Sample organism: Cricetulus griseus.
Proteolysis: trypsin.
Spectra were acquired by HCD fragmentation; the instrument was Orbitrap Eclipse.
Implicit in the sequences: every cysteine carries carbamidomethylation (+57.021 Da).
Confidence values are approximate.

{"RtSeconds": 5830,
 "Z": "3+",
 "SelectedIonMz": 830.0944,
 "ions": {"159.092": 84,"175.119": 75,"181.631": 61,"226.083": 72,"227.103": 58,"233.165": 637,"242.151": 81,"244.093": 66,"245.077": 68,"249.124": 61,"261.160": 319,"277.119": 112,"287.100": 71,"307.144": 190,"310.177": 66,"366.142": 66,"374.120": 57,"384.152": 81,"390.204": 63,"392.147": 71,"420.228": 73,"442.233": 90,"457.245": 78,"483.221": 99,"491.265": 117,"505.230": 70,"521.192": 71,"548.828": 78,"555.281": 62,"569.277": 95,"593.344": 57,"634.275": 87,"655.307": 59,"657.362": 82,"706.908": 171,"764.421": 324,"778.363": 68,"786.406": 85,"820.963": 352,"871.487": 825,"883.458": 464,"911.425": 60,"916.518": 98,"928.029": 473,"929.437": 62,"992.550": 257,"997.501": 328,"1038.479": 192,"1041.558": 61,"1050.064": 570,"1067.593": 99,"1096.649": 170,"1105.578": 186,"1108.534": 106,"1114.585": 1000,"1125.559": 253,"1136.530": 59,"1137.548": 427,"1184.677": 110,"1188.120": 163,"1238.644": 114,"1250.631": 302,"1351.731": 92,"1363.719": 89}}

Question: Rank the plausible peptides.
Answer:
1. LKEYDEPYVLLQNPESLFYK: almost certain

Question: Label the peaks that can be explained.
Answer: y2 (310.18); y7^2 (442.23); y3 (457.25); b9^2 (569.28); y5 (657.36); b6 (778.36); y6 (786.41); y7 (883.46); y8 (997.50); b8 (1038.48); y9-NH3 (1108.53); y9 (1125.56); b9 (1137.55); y10 (1238.64); b10 (1250.63); y11 (1351.73); b11 (1363.72)
Likely also present: LFEDELTLDNLTRPQLVALCK, 3+, precursor 830.11. Ions: b2 (261.16); y2 (307.14); b3 (390.20); y3 (420.23); y4 (491.27); b4 (505.23); b5 (634.28)